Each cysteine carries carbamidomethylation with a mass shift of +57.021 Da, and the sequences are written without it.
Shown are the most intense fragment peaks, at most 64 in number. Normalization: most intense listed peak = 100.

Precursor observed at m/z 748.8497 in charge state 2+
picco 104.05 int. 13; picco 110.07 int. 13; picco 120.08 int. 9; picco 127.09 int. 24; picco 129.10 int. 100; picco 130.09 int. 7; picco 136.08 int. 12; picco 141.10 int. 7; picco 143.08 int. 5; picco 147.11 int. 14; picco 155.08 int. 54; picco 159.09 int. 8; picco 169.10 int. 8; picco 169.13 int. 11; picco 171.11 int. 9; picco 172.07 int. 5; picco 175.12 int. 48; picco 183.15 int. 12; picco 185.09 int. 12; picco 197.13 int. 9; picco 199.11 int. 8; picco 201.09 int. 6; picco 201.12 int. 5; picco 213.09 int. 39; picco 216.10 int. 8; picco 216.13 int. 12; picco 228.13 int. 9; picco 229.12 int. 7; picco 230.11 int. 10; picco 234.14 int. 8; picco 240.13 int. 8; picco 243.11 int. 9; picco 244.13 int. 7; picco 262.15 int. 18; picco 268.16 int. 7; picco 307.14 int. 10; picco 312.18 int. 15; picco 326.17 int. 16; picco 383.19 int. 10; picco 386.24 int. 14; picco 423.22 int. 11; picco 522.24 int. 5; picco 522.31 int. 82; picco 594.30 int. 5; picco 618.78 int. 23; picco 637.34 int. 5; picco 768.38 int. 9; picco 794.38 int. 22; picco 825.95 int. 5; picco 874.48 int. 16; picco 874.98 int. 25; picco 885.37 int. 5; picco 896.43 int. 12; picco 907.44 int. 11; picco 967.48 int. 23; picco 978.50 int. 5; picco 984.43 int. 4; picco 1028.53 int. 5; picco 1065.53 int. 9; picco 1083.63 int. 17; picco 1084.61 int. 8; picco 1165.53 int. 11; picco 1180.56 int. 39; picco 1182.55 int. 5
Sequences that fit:
* GPIDM(ox)AQMDPIHR (prob. 0.99)
Formula: C62H101N19O20S2; Bond coverage: 10 of 12; Source protein: ATP synthase subunit beta (PANT1444_LOCUS20575, A0A7S0I4T9); Observed mass: 1495.685 Da
Marked peaks: [(175.12, "y1"), (312.18, "y2"), (522.31, "y4"), (637.34, "y5"), (768.38, "y6"), (896.43, "y7"), (967.48, "y8"), (155.08, "b2"), (268.16, "b3"), (383.19, "b4"), (127.09, "a2"), (326.17, "int(PID)"), (104.05, "imm(M)"), (110.07, "imm(H)")]

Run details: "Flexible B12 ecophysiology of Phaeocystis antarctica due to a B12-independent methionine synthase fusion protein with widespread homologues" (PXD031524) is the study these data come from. Taxonomy: Phaeocystis antarctica. Peptides were produced with trypsin as the protease. The instrument in this experiment was Q Exactive.